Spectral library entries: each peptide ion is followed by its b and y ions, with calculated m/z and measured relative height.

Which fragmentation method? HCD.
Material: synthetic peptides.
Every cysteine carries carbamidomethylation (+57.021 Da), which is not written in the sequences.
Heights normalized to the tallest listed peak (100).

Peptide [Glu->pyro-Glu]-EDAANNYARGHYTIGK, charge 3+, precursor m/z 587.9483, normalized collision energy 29
147.113 7 y1
204.134 20 y2
227.066 6 b2
298.103 44 b3
317.218 9 y3
359.698 3 y6^2
369.140 15 b4
388.208 1 y7^2
418.266 10 y4
466.259 8 y8^2
483.183 3 b5
501.778 23 y9^2
581.329 12 y5
583.309 35 y10^2
591.258 9 b11^2
597.226 6 b6
640.331 58 y11^2
672.789 5 b12^2
697.352 100 y12^2
718.388 1 y6
723.313 8 b13^2
732.871 39 y13^2
760.290 2 b7
768.389 7 y14^2
775.410 3 y7
779.855 2 b14^2
808.366 6 b15^2
1044.449 2 b10

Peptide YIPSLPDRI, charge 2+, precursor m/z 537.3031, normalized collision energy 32
132.102 1 y1
277.155 6 b2
288.203 7 y2
399.229 66 y7^2
500.283 52 y4
613.367 23 y5
700.399 42 y6
797.452 100 y7

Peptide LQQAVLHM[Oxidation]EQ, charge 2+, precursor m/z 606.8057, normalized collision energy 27
147.076 52 y1
242.150 100 b2
276.119 4 y2
370.208 26 b3
423.154 9 y3
441.246 15 b4
486.234 14 y8^2
533.771 5 b9^2
540.314 14 b5
550.264 18 y9^2
560.213 42 y4
653.398 7 b6
673.297 49 y5
772.366 35 y6
790.457 6 b7
843.403 62 y7
937.492 4 b8
971.461 90 y8
1066.535 20 b9

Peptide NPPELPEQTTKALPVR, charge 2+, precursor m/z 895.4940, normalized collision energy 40
175.119 57 y1
212.103 14 b2
309.156 8 b3
371.240 32 y3
438.198 15 b4
484.324 11 y4
507.309 2 y9^2
551.282 5 b5
555.361 15 y5
571.830 2 y10^2
620.356 15 y11^2
676.898 3 y12^2
683.456 9 y6
784.504 10 y7
789.946 3 y14^2
838.473 10 y15^2
885.552 15 y8
1013.610 17 y9
1142.653 9 y10
1239.706 100 y11
1352.790 12 y12
1481.832 7 y13
1578.885 32 y14

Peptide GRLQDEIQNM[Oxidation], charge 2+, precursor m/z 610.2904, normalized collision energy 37
166.053 39 y1
214.130 6 b2
280.096 35 y2
327.214 4 b3
350.175 3 b6^2
406.717 2 b7^2
408.155 4 y3
455.272 13 b4
570.299 56 b5
699.342 100 b6
812.426 32 b7
940.485 26 b8
1054.528 8 b9

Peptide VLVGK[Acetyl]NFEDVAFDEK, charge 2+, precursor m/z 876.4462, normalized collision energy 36
147.113 13 y1
213.160 100 b2
276.155 34 y2
312.228 5 b3
369.250 3 b4
391.182 31 y3
538.251 41 y4
539.355 2 b5
609.288 57 y5
653.398 1 b6
708.356 28 y6
823.383 22 y7
952.426 16 y8
1044.536 1 b9
1099.494 15 y9
1213.537 17 y10
1383.643 2 y11
1440.664 11 y12
1539.733 3 y13

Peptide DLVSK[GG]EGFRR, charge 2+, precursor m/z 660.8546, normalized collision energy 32
175.119 23 y1
229.118 33 b2
328.187 7 b3
415.219 3 b4
453.749 2 y6^2
497.265 10 y7^2
535.310 11 y4
546.799 16 y8^2
603.341 100 y9^2
657.357 3 b5
664.353 4 y5
993.522 8 y7
1146.590 13 b9

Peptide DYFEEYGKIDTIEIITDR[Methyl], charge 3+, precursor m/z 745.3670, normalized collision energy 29
189.135 27 y1
259.650 3 y4^2
279.098 50 b2
304.162 16 y2
316.192 3 y5^2
405.209 66 y3
426.166 16 b3
518.293 91 y4
555.209 8 b4
630.775 2 b10^2
631.377 76 y5
665.882 7 y11^2
681.298 9 b11^2
684.251 10 b5
694.393 18 y12^2
760.420 100 y6
775.925 22 y13^2
840.446 20 y14^2
847.314 8 b6
873.504 16 y7
904.967 36 y15^2
974.552 10 y8
978.502 34 y16^2
1032.431 4 b8
1089.579 20 y9
1145.515 8 b9
1202.663 11 y10
1260.542 7 b10
1361.590 18 b11
1603.716 6 b13